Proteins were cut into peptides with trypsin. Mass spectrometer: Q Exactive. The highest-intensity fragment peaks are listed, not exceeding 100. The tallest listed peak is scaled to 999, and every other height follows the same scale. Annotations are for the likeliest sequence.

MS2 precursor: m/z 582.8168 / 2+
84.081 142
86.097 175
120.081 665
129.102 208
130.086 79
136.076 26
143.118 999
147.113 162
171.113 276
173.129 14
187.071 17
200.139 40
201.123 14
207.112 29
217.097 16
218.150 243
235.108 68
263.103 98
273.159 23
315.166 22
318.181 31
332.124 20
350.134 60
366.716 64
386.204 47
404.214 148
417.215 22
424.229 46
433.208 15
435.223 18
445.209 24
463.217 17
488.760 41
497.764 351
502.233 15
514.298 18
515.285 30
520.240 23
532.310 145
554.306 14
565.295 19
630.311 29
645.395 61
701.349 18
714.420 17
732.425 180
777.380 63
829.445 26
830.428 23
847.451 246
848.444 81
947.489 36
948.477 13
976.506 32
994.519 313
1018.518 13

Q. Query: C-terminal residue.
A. Residue: lysine (K).

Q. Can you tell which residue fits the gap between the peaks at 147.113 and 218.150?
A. A gap of 71.037 fits alanine (A), residue mass 71.037.

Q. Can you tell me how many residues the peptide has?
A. Residues: 11.

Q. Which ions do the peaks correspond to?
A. 147.11 -> y1; 218.15 -> y2; 404.21 -> y4; 532.31 -> y5; 645.40 -> y6; 732.43 -> y7; 366.72 -> y7^2; 847.45 -> y8; 424.23 -> y8^2; 994.52 -> y9; 497.76 -> y9^2; 554.31 -> y10^2; 171.11 -> b2; 318.18 -> b3; 433.21 -> b4; 520.24 -> b5; 947.49 -> b9; 1018.52 -> b10; 129.10 -> y1-H2O; 130.09 -> y1-NH3; 200.14 -> y2-H2O; 201.12 -> y2-NH3; 386.20 -> y4-H2O; 514.30 -> y5-H2O; 515.29 -> y5-NH3; 714.42 -> y7-H2O; 829.45 -> y8-H2O; 830.43 -> y8-NH3; 976.51 -> y9-H2O; 488.76 -> y9-H2O^2; 502.23 -> b5-H2O; 143.12 -> a2; 187.07 -> internal-GE; 235.11 -> internal-FD-CO; 263.10 -> internal-FD; 315.17 -> internal-KGE; 332.12 -> internal-FDS-H2O; 350.13 -> internal-FDS; 463.22 -> internal-IFDS; 84.08 -> imm(K-NH3); 86.10 -> imm(L/I); 120.08 -> imm(F)

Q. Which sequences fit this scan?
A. GIFDSIKGEAK (confidence 0.99)

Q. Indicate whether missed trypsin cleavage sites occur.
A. 1 missed: after K7.

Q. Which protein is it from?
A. Antifreeze protein (MXAN_5582, Q1D0V2), residues 2 to 12.